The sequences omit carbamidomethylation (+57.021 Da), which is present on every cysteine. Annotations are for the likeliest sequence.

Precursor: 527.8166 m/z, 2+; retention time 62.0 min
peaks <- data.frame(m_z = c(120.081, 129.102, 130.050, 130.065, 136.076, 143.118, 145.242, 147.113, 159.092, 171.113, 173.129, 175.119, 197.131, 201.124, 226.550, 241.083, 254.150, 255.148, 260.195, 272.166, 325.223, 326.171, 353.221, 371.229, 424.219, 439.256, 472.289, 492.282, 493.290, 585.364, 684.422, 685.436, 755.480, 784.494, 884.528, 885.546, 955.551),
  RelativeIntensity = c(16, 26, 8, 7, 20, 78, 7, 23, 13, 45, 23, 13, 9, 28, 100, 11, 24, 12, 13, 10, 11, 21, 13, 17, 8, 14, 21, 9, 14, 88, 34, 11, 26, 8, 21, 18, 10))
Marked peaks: 175.119 = y1, 472.289 = y4, 585.364 = y5, 755.480 = y7, 884.528 = y8, 955.551 = y9, 171.113 = b2, 255.148 = y2-NH3, 143.118 = a2, 272.166 = a3, 371.229 = internal-GLLS
Possible peptides:
1. VAEGLLSLPR, probability 99%
Mods: none
Calculated mass: 1053.6182 Da
Mass error: +0.4 ppm
Cleavages seen: 6 of 9
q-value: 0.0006
Measured neutral mass: 1053.619 Da
Stretches of unproven order: G4-L5, S7-P9

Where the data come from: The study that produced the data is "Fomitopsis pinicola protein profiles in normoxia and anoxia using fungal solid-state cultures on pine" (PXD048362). Taxon: Fomitopsis pinicola. Digestion of the proteins employed trypsin. What were the spectra measured on? Orbitrap Exploris 480.